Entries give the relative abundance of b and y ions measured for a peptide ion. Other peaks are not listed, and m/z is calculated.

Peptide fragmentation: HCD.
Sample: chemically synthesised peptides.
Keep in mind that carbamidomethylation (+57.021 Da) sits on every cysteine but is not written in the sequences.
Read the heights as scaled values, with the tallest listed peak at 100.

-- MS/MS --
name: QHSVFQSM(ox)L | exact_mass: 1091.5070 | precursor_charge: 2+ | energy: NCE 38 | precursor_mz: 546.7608
(132.102, 39) [y1]
(226.616, 3) [b4(2+)]
(266.125, 100) [b2]
(279.137, 72) [y2]
(300.150, 10) [b5(2+)]
(353.157, 66) [b3]
(364.180, 4) [b6(2+)]
(366.169, 29) [y3]
(452.225, 85) [b4]
(481.213, 5) [b8(2+)]
(599.294, 100) [b5]
(727.352, 31) [b6]
(814.384, 20) [b7]

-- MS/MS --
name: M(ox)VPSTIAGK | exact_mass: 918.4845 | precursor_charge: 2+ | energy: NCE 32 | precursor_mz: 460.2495
(147.113, 3) [y1]
(204.134, 6) [y2]
(247.111, 15) [b2]
(275.171, 16) [y3]
(337.198, 17) [y7(2+)]
(388.255, 7) [y4]
(489.303, 7) [y5]
(576.335, 11) [y6]
(673.388, 100) [y7]
(772.456, 2) [y8]

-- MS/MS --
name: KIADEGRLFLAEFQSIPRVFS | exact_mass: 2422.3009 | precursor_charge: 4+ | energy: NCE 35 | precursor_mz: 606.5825
(106.050, 4) [y1]
(242.186, 3) [b2]
(253.118, 2) [y2]
(303.174, 7) [y5(2+)]
(313.223, 1) [b3]
(359.716, 1) [y6(2+)]
(428.250, 5) [b4]
(508.288, 2) [y4]
(515.788, 6) [b9(2+)]
(557.293, 3) [b5]
(569.302, 2) [b15(3+)]
(572.330, 13) [b10(2+)]
(605.341, 100) [y5]
(606.996, 2) [b16(3+)]
(607.848, 21) [b11(2+)]
(672.370, 62) [b12(2+)]
(691.381, 3) [b18(3+)]
(718.425, 7) [y6]
(745.904, 16) [b13(2+)]
(770.416, 4) [b7]
(770.912, 2) [y13(2+)]
(805.457, 32) [y7]
(809.933, 7) [b14(2+)]
(827.454, 1) [y14(2+)]
(853.449, 4) [b15(2+)]
(883.500, 1) [b8]
(933.515, 4) [y8]
(1030.568, 2) [b9]
(1143.652, 2) [b10]
(1214.689, 1) [b11]
(1343.732, 3) [b12]

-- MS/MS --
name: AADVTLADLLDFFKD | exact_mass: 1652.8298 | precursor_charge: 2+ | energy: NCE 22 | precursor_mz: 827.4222
(143.081, 7) [b2]
(258.108, 62) [b3]
(262.140, 42) [y2]
(357.177, 34) [b4]
(409.208, 26) [y3]
(458.225, 33) [b5]
(556.277, 22) [y4]
(571.309, 31) [b6]
(642.346, 25) [b7]
(671.304, 39) [y5]
(757.373, 9) [b8]
(760.903, 5) [b14(2+)]
(784.388, 19) [y6]
(870.457, 17) [b9]
(897.472, 17) [y7]
(983.541, 13) [b10]
(1012.499, 60) [y8]
(1083.536, 100) [y9]
(1098.568, 8) [b11]
(1196.620, 52) [y10]
(1245.636, 9) [b12]
(1297.667, 73) [y11]
(1392.705, 10) [b13]
(1396.736, 8) [y12]

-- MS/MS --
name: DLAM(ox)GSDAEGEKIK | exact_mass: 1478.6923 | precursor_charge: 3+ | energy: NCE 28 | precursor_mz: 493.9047
(147.113, 5) [y1]
(229.118, 28) [b2]
(260.197, 2) [y2]
(287.682, 2) [y5(2+)]
(300.155, 9) [b3]
(352.203, 1) [y6(2+)]
(387.721, 3) [y7(2+)]
(388.292, 3) [y3]
(445.235, 2) [y8(2+)]
(447.191, 2) [b4]
(488.751, 3) [y9(2+)]
(517.262, 27) [y10(2+)]
(574.356, 10) [y5]
(590.779, 38) [y11(2+)]
(626.298, 100) [y12(2+)]
(682.840, 1) [y13(2+)]
(703.398, 4) [y6]
(706.271, 1) [b7]
(774.436, 3) [y7]
(777.308, 1) [b8]
(889.463, 2) [y8]
(976.495, 1) [y9]
(1033.516, 8) [y10]

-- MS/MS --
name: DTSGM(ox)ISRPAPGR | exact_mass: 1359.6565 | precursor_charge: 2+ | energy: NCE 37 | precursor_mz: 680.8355
(175.119, 42) [y1]
(217.082, 18) [b2]
(329.193, 26) [y3]
(361.135, 9) [b4]
(370.712, 11) [y7(2+)]
(427.254, 12) [y8(2+)]
(497.283, 100) [y5]
(508.171, 5) [b5]
(623.322, 26) [y12(2+)]
(864.388, 4) [b8]